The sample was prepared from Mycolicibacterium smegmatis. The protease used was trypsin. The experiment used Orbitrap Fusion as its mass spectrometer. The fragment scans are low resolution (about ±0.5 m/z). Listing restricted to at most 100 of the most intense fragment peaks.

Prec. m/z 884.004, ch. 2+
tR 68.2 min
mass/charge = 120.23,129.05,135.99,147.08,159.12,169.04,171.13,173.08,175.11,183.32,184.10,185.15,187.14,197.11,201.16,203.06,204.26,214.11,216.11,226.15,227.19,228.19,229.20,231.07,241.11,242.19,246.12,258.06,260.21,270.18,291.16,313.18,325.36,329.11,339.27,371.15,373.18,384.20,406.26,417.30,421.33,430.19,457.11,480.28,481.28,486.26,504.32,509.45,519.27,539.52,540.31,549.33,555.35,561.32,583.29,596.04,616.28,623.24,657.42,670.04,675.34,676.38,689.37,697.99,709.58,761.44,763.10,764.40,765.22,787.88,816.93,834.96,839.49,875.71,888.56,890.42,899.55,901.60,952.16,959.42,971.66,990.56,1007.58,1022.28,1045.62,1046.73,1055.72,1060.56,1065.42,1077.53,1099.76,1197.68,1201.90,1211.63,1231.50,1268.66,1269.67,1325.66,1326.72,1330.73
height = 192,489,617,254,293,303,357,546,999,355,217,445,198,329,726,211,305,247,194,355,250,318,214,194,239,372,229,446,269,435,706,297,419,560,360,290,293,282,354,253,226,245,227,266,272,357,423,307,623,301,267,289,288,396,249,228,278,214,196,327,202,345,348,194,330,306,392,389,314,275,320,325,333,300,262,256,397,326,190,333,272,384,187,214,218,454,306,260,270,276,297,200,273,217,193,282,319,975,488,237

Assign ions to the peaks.
147.08 -> y1, 204.26 -> y2, 291.16 -> y3, 406.26 -> y4, 519.27 -> y5, 689.37 -> y7, 888.56 -> y9, 959.42 -> y10, 480.28 -> y10 2+, 226.15 -> b2, 325.36 -> b3, 709.58 -> b7, 129.05 -> y1-H2O, 187.14 -> y2-NH3, 421.33 -> b4-NH3, 549.33 -> b5-H2O, 1060.56 -> b11-H2O

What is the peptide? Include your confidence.
KPVLEAAVAAQAVLDSGK
Match confidence: secure, 98%

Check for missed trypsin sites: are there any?
No.

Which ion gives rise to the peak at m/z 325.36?
mz=325.36; ion=b3; description=the first 3 residues (KPV), charge 1+

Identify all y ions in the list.
y1, y2, y3, y4, y5, y7, y9 and y10.